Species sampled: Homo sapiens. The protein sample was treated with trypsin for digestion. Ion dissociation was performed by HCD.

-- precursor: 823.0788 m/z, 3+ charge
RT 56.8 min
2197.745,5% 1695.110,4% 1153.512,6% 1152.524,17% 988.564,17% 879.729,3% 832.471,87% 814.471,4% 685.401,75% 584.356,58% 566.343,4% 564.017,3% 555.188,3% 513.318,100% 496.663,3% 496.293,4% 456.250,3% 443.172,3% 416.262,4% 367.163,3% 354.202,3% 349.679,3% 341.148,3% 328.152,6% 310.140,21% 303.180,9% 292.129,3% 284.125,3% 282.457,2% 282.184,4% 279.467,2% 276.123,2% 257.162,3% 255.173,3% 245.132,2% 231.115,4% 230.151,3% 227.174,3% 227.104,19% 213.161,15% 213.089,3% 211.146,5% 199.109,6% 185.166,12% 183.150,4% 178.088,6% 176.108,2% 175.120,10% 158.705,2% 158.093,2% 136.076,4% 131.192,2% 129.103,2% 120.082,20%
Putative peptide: (ac)-VLLNDGGYYDPETGVFTAPLAGR
ID confidence: highly likely, 90%
Mods: acetylation on the N-terminus | Molecular formula: C112H167N27O36 | Calculated monoisotopic mass: 2466.2067 Da | Mass error: +3.2 ppm | Bond coverage: 10 of 22 | Neutral mass: 2466.215 Da | Order not shown by the fragments: V1-L2, L3-D10, P11-T13, G14-V15, A21-G22
Peak annotations:
- y5, 513.318
- y8, 832.471
- y7, 685.401
- y6, 584.356
- int PET-H2O, 310.140
- Imm-F, 120.082
- int PE, 227.104
- y10, 988.564
- b10, 1152.524
- y1, 175.120
- y3, 303.180
- int PET, 328.152
- int PE-CO, 199.109
- int PL, 211.146
- int PL-CO, 183.150
- y5-NH3, 496.293
- y8-H2O, 814.471
- Imm-Y, 136.076
- y4, 416.262
- int APL, 282.184
- y5^2, 257.162
- int DP, 213.089
- int LLND, 456.250
- b2, 255.173
- a2, 227.174
- y1-NH3, 158.093